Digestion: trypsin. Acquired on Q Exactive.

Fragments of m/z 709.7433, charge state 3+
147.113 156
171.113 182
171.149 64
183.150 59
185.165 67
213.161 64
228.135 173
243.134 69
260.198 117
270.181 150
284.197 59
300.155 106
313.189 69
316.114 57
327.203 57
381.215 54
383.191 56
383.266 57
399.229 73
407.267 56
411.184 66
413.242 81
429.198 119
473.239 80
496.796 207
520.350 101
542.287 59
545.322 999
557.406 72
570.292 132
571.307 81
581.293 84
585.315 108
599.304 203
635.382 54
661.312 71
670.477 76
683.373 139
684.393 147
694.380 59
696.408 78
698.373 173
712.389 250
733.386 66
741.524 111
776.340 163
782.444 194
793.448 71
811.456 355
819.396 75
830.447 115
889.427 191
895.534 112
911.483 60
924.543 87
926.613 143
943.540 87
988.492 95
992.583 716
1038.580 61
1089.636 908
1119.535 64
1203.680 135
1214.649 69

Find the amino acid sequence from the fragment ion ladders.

Neutral mass 2126.208 Da (precursor m/z 709.7433, 3+).

With water plus a proton (19.018) as the starting point, the y ladder from the C-terminus reads:
y1 147.113: +128.095 = K
y2 260.198: +113.085 = L/I
y3 407.267: +147.069 = F
y4 520.350: +113.083 = L/I
y5 635.382: +115.032 = D
y6 782.444: +147.062 = F
y7 895.534: +113.090 = L/I
y8 992.583: +97.049 = P
y9 1089.636: +97.053 = P
y10 1203.680: +114.044 = N
From the last y ion up to MH+: 923.54 = an open gap

b-ion series, N-terminus onward, starting at 1.007 (a proton):
b2 171.113: +170.106 = a gap that fits A + V, or G + L/I (order open)
b3 284.197: +113.084 = L/I
b4 413.242: +129.045 = E
b5 542.287: +129.045 = E
b6 599.304: +57.017 = G
b7 712.389: +113.085 = L/I
b8 811.456: +99.067 = V
b9 924.543: +113.087 = L/I
b10 1038.580: +114.037 = N

Result: [gap 170.106]LEEGLVLNPPLFDLFLK, incomplete where a mass is shown. Each L may be isoleucine.

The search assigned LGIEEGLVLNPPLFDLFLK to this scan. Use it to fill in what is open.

The gap of 170.106 is LG, calculated 170.106.
Its calculated mass is 2126.203 Da, and the precursor gives 2126.208.

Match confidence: confident, 99%
Explained peaks: 147.113: y1; 171.113: b2; 185.165: internal LV-CO; 213.161: internal LV; 228.135: internal LN; 243.134: internal IE; 260.198: y2; 270.181: internal GLV; 284.197: b3; 300.155: internal GIE; 316.114: internal EEG; 327.203: internal VLN; 383.266: internal GLVL; 399.229: internal EGLV; 407.267: y3; 413.242: b4; 429.198: internal GIEE; 473.239: internal PLFD; 496.796: y8^2; 520.350: y4; 542.287: b5; 545.322: y9^2; 570.292: internal PPLFD; 571.307: a6; 581.293: b6-H2O; 599.304: b6; 635.382: y5; 683.373: internal PPLFDL; 684.393: a7; 694.380: b7-H2O; 712.389: b7; 733.386: internal PLFDLF; 782.444: y6; 811.456: b8; 895.534: y7; 924.543: b9; 992.583: y8; 1038.580: b10; 1089.636: y9; 1203.680: y10